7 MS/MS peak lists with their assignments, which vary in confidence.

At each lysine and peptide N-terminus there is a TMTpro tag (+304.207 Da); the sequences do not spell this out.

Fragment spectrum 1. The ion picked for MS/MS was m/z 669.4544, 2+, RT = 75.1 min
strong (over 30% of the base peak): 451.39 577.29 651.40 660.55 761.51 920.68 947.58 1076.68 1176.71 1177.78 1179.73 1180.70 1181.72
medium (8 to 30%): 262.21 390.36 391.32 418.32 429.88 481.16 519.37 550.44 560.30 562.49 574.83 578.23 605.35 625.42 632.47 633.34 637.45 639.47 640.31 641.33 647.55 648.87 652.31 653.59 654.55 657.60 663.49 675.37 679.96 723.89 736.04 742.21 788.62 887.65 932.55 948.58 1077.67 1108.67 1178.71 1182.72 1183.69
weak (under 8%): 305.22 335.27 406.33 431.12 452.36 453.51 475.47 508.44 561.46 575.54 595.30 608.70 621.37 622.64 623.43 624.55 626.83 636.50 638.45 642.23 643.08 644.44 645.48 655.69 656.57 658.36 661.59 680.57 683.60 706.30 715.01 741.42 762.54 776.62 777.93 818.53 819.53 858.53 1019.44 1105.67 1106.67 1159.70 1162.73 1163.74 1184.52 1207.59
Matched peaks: 390.36 a1, 418.32 b1, 451.39 y1, 452.36 y1 isotope, 475.47 b2, 550.44 y2, 562.49 b3, 660.55 precursor-H2O 2+, 663.49 y3, 675.37 b4, 776.62 y4, 788.62 b5, 887.65 b6, 920.68 y6
Candidate sequences: {"IGSIIVK": "probable, 95%"}
Molecular formula: C50[13C]14H114N10[15N]4O15
Mass error: +0.2 ppm
Cleavages seen: 6 of 6
Stretches of unproven order: none

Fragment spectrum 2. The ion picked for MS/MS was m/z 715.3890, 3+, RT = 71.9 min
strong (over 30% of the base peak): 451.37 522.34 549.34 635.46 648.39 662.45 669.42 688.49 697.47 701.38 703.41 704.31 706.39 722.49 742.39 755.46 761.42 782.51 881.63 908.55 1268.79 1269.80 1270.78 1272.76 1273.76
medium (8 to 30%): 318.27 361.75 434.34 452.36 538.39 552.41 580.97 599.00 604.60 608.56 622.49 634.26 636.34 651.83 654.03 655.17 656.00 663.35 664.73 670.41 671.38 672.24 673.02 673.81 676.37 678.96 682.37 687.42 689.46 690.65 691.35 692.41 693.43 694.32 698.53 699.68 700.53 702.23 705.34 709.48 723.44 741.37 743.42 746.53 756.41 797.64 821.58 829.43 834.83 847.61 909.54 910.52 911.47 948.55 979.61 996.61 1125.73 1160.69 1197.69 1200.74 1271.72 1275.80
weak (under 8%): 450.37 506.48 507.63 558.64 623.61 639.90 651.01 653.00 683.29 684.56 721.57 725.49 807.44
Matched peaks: 434.34 y1-NH3, 451.37 y1, 452.36 y1 isotope, 538.39 y2, 580.97 b7 2+, 599.00 y8 2+, 635.46 y3, 636.34 y3 isotope, 656.00 y9 2+, 662.45 b8 2+, 687.42 b3-H2O, 709.48 precursor-H2O 3+, 722.49 y4, 723.44 y4 isotope, 755.46 b10 2+, 821.58 y5, 847.61 b12 2+, 948.55 b5, 1160.69 b7
Candidate sequences: {"TIWENPDYVSPSK": "probable, 90%"}
Molecular formula: C86[13C]14H152N18[15N]4O29
Mass error: +0.2 ppm
Cleavages seen: 8 of 12
Protein match: Ribosome biogenesis protein BRX1 homolog (CG11583, Q9VZE6)
Taxon: Drosophila melanogaster
Stretches of unproven order: T1-E4, P6-D7

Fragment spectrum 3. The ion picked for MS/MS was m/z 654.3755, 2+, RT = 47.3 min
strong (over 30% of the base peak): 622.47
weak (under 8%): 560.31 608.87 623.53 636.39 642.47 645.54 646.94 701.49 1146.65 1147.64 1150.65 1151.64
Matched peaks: no ion series assigned
Candidate sequences: not identified

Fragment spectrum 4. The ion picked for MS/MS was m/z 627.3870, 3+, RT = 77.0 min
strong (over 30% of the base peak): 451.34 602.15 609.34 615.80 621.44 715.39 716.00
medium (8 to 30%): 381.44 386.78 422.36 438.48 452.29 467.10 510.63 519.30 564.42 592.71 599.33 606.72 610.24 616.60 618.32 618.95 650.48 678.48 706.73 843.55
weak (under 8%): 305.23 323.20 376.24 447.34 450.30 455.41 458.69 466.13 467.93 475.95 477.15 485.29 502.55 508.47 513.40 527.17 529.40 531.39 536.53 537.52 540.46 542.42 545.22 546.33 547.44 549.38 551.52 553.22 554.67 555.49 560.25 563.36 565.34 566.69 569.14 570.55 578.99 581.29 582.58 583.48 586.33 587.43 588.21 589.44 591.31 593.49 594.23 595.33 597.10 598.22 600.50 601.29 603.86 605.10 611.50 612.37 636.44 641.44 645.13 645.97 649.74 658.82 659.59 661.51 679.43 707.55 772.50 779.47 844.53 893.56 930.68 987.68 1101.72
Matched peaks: 386.78 b4 2+, 422.36 b5 2+, 451.34 y1, 452.29 y1 isotope, 519.30 y7 2+, 531.39 b2, 564.42 y2, 565.34 y2 isotope, 602.15 b9 2+, 621.44 precursor-H2O 3+, 678.48 y3, 679.43 y3 isotope, 706.73 b11-H2O 2+, 715.39 b11 2+, 772.50 b4, 779.47 y4, 843.55 b5, 844.53 b5 isotope, 893.56 y5, 930.68 b6, 987.68 b7, 1101.72 b8
Candidate sequences: {"LIQLASGNTNLK": "confident, 99%"}
Molecular formula: C71[13C]14H148N18[15N]4O24
Mass error: +0.2 ppm
Cleavages seen: 9 of 11
Stretches of unproven order: L1-I2, Q3-L4

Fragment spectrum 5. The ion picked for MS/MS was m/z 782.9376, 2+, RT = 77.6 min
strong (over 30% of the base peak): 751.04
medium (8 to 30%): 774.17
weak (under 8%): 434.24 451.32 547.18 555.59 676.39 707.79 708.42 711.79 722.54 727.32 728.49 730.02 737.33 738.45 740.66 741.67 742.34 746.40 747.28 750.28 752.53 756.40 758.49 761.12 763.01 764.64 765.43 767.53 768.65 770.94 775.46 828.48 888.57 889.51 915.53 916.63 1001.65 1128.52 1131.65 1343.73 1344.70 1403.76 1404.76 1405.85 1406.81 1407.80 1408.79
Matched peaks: 676.39 b3, 774.17 precursor-H2O 2+, 1131.65 y9
Candidate sequences: {"ELEVLLM(ox)QNR": "probable, 90%"}
Molecular formula: C61[13C]7H118N16[15N]2O21S
Mass error: -0.6 ppm
Cleavages seen: 2 of 9
Stretches of unproven order: L2-E3, V4-R10

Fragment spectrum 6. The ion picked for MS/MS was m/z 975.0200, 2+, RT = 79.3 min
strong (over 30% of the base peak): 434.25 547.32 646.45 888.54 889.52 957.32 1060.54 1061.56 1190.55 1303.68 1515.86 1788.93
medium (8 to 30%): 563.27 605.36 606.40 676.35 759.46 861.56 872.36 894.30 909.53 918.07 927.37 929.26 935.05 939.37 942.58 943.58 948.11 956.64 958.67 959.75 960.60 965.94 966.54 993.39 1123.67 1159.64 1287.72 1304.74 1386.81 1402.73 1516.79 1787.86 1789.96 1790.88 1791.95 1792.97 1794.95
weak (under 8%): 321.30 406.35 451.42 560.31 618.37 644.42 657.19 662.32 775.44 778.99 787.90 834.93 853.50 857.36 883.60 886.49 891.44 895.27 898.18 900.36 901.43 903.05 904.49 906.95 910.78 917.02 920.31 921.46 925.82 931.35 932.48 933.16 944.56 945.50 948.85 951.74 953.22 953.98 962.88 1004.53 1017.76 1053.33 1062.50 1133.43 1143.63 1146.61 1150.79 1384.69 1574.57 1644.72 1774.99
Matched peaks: 406.35 a1, 434.25 y3 or b1, 547.32 b2, 563.27 y4, 618.37 a3, 644.42 y5-H2O, 646.45 b3, 662.32 y5, 759.46 b4, 775.44 y6, 872.36 y7-NH3, 888.54 b5, 889.52 y7, 945.50 b6, 965.94 precursor-H2O 2+, 1004.53 y8, 1060.54 b7, 1061.56 y9, 1062.50 y9 isotope, 1146.61 a8, 1190.55 y10, 1287.72 b9, 1303.68 y11, 1304.74 y11 isotope, 1384.69 y12-H2O, 1386.81 b10, 1402.73 y12, 1515.86 y13, 1516.79 y13 isotope, 1774.99 b13
Candidate sequences: {"ELVLEGDNLVEMQR": "confident, 99%"}
Molecular formula: C77[13C]7H142N20[15N]2O28S
Mass error: -0.3 ppm
Cleavages seen: 11 of 13
Protein match: Acetyl-CoA carboxylase, isoform A (Acc, A1Z784)
Taxon: Drosophila melanogaster
Stretches of unproven order: E11-Q13

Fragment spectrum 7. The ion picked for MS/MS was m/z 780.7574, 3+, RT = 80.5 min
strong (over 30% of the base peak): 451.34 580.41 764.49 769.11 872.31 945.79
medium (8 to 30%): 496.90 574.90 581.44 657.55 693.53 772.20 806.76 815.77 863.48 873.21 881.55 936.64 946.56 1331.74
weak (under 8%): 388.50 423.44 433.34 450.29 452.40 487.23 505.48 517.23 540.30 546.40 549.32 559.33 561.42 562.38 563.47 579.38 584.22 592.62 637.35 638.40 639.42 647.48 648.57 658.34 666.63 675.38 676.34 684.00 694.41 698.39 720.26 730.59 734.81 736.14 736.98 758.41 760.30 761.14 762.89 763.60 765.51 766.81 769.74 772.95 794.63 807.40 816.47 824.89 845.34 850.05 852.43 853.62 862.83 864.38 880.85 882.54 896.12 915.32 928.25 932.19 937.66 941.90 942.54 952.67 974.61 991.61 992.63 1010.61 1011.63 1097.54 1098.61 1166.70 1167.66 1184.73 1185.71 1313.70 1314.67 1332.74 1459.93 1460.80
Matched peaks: 451.34 y1, 452.40 y1 isotope, 546.40 b2, 562.38 y2-H2O, 563.47 y2-H2O isotope, 580.41 y2, 581.44 y2 isotope, 647.48 b3, 657.55 b9-H2O 2+ or y9-NH3 2+, 693.53 y3, 694.41 y3 isotope, 772.20 b11-H2O 2+, 815.77 b12-H2O 2+, 863.48 b5, 864.38 b5 isotope, 872.31 b13-H2O 2+, 881.55 y5, 882.54 y5 isotope, 936.64 b14-H2O 2+, 945.79 b14 2+, 991.61 y6-H2O, 992.63 y6-H2O isotope, 1010.61 b6, 1011.63 b6 isotope, 1097.54 b7, 1184.73 b8, 1185.71 b8 isotope, 1331.74 b9, 1332.74 b9 isotope
Candidate sequences: {"QITESFSSFQTSLEK": "confident, 99%"}
Molecular formula: C92[13C]14H168N20[15N]4O34
Mass error: -0.1 ppm
Cleavages seen: 11 of 14
Protein match: Acetyl-CoA carboxylase, isoform A (Acc, A1Z784)
Taxon: Drosophila melanogaster
Stretches of unproven order: Q1-I2, E4-S5, T11-S12

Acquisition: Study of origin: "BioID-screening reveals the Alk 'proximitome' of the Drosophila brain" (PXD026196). The sample derives from Drosophila melanogaster. Sample details: material: larval brain; extract: streptavidin pull-down of biotinylated proteins. Enzymatic digestion was performed using trypsin. Setup: Orbitrap Fusion Lumos, CID. Fragment masses are of low resolution, good to about 0.5 m/z.